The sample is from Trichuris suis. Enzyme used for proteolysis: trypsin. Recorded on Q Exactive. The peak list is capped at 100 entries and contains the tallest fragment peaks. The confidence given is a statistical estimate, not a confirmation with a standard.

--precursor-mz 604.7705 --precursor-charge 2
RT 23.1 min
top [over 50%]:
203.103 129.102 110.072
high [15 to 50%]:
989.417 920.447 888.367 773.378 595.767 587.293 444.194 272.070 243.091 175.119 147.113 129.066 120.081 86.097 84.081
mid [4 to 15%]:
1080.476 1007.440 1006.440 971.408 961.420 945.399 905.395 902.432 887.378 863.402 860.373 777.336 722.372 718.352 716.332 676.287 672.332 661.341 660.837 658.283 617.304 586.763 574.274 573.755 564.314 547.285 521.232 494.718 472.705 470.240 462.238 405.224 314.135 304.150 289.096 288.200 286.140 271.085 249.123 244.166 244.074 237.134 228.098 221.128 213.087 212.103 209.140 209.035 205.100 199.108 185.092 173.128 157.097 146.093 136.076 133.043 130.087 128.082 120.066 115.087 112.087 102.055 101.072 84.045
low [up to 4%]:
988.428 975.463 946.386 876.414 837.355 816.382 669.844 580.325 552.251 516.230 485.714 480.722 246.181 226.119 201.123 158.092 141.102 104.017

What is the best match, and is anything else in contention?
{"QC(+57.02)FTRPDTPS": "almost certain, 99%"}

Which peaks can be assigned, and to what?
immonium Q-NH3 at 84.045; a1 at 101.072; immonium R-NH3 at 112.087; immonium F at 120.081; immonium C(cam) at 133.043; y2-H2O at 185.092; int TP at 199.108; y2 at 203.103; int PD at 213.087; int FT-CO at 221.128; int FT at 249.123; b2-H2O at 271.085; b2-NH3 at 272.070; y3-H2O at 286.140; b2 at 289.096; y3 at 304.150; int PDT at 314.135; int FTR at 405.224; b7-H2O++ at 444.194; b8-H2O++ at 494.718; y5 at 516.230; b9++ at 552.251; precursor-H2O++ at 595.767; y6 at 672.332; b5-NH3 at 676.287; y7 at 773.378; b7-H2O at 887.378; b7-NH3 at 888.367; y8-H2O at 902.432; b7 at 905.395; y8 at 920.447; b8-H2O at 988.428; b8-NH3 at 989.417; b8 at 1006.440; b8 13C at 1007.440; y9 at 1080.476

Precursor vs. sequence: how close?
The m/z should be 604.7719 in theory, so the error is -2.3 ppm.